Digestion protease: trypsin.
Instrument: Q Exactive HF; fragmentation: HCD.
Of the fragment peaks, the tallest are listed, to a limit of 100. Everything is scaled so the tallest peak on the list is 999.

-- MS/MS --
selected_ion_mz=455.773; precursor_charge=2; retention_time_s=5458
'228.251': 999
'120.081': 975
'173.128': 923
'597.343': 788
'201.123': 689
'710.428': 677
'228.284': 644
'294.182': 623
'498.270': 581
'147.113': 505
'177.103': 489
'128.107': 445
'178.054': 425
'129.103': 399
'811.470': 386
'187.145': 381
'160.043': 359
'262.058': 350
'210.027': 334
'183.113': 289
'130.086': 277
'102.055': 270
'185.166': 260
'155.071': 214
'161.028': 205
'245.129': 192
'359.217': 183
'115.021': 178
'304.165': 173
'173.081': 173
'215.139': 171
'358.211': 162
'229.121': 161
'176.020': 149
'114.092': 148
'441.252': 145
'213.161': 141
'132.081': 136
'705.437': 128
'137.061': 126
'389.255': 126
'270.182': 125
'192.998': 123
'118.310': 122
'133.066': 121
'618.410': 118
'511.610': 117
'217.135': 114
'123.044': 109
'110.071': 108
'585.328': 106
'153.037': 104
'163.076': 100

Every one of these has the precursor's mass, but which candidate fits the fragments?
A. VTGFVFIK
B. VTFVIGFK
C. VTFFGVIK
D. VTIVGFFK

(D)
How many b and y ions match? 4 for A, 5 for B, 4 for C and 8 for D.

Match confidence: 0.99
What each peak is: 120.081 is F immonium, 129.103 is y1-H2O, 130.086 is y1-NH3, 147.113 is y1, 173.128 is a2, 183.113 is b2-H2O, 185.166 is internal IV-CO, 187.145 is internal TI-CO, 201.123 is b2, 213.161 is internal IV, 215.139 is internal TI, 270.182 is internal IVG, 294.182 is y2, 304.165 is internal VGF, 441.252 is y3, 498.270 is y4, 597.343 is y5, 710.428 is y6, 811.470 is y7